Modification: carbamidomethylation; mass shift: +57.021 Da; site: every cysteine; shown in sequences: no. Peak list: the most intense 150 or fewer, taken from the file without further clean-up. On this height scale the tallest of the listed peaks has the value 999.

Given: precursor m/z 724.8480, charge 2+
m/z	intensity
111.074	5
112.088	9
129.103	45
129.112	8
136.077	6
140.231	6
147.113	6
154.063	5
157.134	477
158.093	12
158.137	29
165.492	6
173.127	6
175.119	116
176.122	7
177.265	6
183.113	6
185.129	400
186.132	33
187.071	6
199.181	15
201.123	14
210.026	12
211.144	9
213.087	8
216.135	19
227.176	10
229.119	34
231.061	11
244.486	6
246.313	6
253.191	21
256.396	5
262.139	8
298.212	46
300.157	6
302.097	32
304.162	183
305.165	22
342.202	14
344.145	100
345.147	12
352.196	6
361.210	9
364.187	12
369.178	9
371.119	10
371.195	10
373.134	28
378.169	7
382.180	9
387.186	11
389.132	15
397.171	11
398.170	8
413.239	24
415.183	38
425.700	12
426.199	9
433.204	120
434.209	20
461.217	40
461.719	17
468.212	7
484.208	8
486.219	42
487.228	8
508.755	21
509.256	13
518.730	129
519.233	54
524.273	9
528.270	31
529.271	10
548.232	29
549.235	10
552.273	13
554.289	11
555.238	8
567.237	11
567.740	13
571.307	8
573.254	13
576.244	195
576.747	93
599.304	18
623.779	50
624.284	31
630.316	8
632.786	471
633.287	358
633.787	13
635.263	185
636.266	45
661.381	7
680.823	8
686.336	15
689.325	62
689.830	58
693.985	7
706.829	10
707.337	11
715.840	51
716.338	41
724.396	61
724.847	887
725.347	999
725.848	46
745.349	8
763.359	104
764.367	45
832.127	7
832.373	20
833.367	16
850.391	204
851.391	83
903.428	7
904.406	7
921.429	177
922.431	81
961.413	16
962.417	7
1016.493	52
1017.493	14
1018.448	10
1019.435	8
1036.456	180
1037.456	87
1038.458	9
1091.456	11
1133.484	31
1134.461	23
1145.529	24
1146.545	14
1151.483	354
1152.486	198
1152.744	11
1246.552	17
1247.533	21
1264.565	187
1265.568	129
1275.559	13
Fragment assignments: imm. R-NH3 at 112.088; imm. R at 129.112; a2+ at 157.134; y1-NH3+ at 158.093; a2+ isotope at 158.137; y1+ at 175.119; y1+ isotope at 176.122; b2+ at 185.129; b2+ isotope at 186.132; internal DA at 187.071; internal II-CO at 199.181; internal ID-CO at 201.123; internal SK at 216.135; internal II at 227.176; internal ID at 229.119; internal DD at 231.061; b3+ at 298.212; internal DDA at 302.097; y2+ at 304.162; y2+ isotope at 305.165; internal IID at 342.202; internal IDD at 344.145; internal IDD isotope at 345.147; y6++ at 382.180; internal DDAS at 389.132; b4+ at 413.239; internal IDDA at 415.183; y7++ at 425.700; y7++ isotope at 426.199; y3+ at 433.204; y3+ isotope at 434.209; y8++ at 461.217; y8++ isotope at 461.719; y9++ at 518.730; y9++ isotope at 519.233; b5+ at 528.270; b5+ isotope at 529.271; y4+ at 548.232; y4+ isotope at 549.235; y10-H2O++ at 567.237; y10-H2O++ isotope at 567.740; a6+ at 571.307; y10++ at 576.244; y10++ isotope at 576.747; b6+ at 599.304; y11-H2O++ at 623.779; y11-H2O++ isotope at 624.284; y11++ at 632.786; y11++ isotope at 633.287; y11++ 2nd isotope at 633.787; y5+ at 635.263; y5+ isotope at 636.266; b7+ at 686.336; y12++ at 689.325; y12++ isotope at 689.830; parent-H2O++ at 715.840; parent-H2O++ isotope at 716.338; parent++ at 724.847; parent++ isotope at 725.347; parent++ 2nd isotope at 725.848; y6-H2O+ at 745.349; y6+ at 763.359; y6+ isotope at 764.367; y7-H2O+ at 832.373; y7+ at 850.391; y7+ isotope at 851.391; y8-NH3+ at 904.406; y8+ at 921.429; y8+ isotope at 922.431; b10+ at 1016.493; b10+ isotope at 1017.493; y9-H2O+ at 1018.448; y9-NH3+ at 1019.435; y9+ at 1036.456; y9+ isotope at 1037.456; y9+ 2nd isotope at 1038.458; y10-NH3+ at 1134.461; b11+ at 1145.529; y10+ at 1151.483; y10+ isotope at 1152.486; y11-H2O+ at 1246.552; y11-NH3+ at 1247.533; y11+ at 1264.565; y11+ isotope at 1265.568
Suggested sequence: AIIDDASKSDEER 99%
Modified residues: none | Monoisotopic mass: 1447.6791 Da | Explained intensity: 92% | Bonds covered: 12 of 12 | Protein match: Small ribosomal subunit protein uS14 (rpsN, Q2SU40) | Position in protein: 29-41 | Residues the ladder does not order: none

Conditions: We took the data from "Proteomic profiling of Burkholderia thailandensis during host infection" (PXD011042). The study's record names Homo sapiens and Burkholderia thailandensis. Conditions of this sample: extract: total lysate (input); fraction: gel band 10. Enzyme used for proteolysis: trypsin. The mass spectrometer used for acquisition was Q Exactive.